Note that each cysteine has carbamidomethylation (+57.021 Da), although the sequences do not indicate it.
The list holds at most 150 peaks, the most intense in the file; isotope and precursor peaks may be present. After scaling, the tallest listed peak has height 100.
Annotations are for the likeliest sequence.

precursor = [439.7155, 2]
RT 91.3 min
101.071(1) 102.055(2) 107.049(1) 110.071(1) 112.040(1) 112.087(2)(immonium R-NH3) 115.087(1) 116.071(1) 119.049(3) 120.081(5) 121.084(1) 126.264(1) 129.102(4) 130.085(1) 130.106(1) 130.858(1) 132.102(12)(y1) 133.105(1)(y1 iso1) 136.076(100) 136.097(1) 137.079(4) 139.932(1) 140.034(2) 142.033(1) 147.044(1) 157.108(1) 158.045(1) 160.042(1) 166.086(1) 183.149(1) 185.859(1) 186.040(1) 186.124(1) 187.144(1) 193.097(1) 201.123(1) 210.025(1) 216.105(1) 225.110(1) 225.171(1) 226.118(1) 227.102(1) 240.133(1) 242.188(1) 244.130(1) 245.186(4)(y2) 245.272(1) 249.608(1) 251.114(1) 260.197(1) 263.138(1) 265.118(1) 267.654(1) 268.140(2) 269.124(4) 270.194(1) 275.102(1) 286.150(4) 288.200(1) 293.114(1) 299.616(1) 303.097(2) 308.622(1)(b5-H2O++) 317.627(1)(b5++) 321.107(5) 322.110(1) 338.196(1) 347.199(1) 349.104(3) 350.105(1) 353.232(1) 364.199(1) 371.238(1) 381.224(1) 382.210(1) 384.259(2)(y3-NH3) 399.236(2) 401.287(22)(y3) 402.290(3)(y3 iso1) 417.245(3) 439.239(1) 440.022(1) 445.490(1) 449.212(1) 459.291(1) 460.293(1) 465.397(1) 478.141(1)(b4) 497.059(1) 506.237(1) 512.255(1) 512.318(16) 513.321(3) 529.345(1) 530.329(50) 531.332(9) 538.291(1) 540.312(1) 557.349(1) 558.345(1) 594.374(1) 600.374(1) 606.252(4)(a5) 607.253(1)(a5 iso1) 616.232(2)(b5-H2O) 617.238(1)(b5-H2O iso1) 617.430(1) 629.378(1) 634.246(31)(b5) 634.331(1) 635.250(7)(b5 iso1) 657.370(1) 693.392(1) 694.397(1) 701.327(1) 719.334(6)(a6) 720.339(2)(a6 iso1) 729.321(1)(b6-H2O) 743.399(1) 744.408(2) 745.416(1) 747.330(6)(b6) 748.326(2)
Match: DMACRII (confidence 45%) or CGMERLL (confidence 15%)
Observed mass: 877.416 Da

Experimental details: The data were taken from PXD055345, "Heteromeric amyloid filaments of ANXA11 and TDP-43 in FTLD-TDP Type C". Organism(s): Homo sapiens. Recorded for this sample: material: prefrontal cortex, sarkosyl-insoluble filament extract; clinical group: FTLD-TDP type C; extract: sarkosyl-insoluble, chymotrypsin digest; fraction: 1. Protease for the digest: chymotrypsin. Recorded with HCD fragmentation (instrument: Q Exactive Plus).